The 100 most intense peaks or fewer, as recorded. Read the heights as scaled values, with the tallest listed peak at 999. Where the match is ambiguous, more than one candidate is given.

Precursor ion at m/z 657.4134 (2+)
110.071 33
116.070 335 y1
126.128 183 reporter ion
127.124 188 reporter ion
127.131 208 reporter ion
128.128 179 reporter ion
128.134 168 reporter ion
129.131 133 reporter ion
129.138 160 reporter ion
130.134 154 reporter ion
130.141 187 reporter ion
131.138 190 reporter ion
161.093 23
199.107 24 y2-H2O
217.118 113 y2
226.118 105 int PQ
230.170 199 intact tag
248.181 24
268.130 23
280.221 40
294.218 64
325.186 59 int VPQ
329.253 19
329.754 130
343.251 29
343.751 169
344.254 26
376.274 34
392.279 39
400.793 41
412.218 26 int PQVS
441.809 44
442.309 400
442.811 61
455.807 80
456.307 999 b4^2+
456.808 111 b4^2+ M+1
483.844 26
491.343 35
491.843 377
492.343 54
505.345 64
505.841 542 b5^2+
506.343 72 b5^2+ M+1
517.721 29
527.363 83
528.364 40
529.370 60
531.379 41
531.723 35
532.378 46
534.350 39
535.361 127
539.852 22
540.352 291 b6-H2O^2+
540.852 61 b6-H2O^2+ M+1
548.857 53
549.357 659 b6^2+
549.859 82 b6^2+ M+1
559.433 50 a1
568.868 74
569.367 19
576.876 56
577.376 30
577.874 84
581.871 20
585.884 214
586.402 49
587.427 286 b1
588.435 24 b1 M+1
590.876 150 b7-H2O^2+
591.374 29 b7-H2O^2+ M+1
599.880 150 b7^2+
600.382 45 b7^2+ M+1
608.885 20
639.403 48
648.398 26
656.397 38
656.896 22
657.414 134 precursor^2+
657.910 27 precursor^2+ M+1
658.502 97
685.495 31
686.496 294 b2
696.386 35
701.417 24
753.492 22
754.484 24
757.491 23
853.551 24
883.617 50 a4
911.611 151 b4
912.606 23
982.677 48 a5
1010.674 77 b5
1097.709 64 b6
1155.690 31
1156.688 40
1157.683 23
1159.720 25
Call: (tmt)-K(tmt)VPQVSTP (0.98)
Mods: a TMT 6/10/11-plex tag on the N-terminus and a TMT 6/10/11-plex tag on K1
Chemical formula: C54[13C]8H106N12[15N]2O16
Theoretical neutral mass: 1312.8120 Da
Explained intensity: 66%
Bonds covered: 6 of 7
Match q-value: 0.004

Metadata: Taxon: Homo sapiens. The sample: material: vitreous humor. Protein cleavage by trypsin. Instrument: Orbitrap Exploris 480, HCD.